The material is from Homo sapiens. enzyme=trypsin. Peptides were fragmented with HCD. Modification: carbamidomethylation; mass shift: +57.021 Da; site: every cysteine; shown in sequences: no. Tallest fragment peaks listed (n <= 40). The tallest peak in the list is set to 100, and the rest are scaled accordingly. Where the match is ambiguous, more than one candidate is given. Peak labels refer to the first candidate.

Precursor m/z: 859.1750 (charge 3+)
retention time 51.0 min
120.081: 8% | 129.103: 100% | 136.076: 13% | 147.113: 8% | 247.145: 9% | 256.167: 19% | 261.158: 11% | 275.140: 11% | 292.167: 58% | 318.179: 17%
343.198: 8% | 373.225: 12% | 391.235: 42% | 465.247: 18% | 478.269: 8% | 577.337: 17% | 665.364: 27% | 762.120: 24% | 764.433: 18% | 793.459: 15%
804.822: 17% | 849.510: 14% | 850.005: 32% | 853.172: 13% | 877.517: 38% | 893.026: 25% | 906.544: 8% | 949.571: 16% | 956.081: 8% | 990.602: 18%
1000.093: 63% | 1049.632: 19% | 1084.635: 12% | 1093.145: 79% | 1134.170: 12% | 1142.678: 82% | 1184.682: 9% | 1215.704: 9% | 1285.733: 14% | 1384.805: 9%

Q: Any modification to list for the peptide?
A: No, none to report.

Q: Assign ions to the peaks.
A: y1 +K 147.11, y2 +N 261.16, y3 +G 318.18, y4 +F 465.25, y6 +SL 665.36, y7 +V 764.43, y8 +L 877.52, y9 +I 990.60, y11 +GH 1184.68, y12 +T 1285.73, y13 +V 1384.81, y16^2 +GKK 849.51, y17^2 +S 893.03, y18^2 +L 949.57, y19^2 +T 1000.09, y20^2 +V 1049.63, y21^2 +S 1093.15, y22^2 +V 1142.68, y22^3 762.12, y23^3 +K 804.82, b2 +YK 292.17, b3 +V 391.24, b4 +S 478.27, b5 +V 577.34, b15^2 793.46, b16^2 +I 850.01, b17^2 +L 906.54, b18^2 +V 956.08, y1-H2O 129.10, y21-NH3^2 1084.64, y22-NH3^2 1134.17, b2-NH3 275.14, b3-H2O 373.23, prec-H2O^3 853.17, imm. F 120.08, imm. Y 136.08

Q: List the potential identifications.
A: YKVSVTLSGKKVTGHILVSLFGNK
Reliability: confident, 99%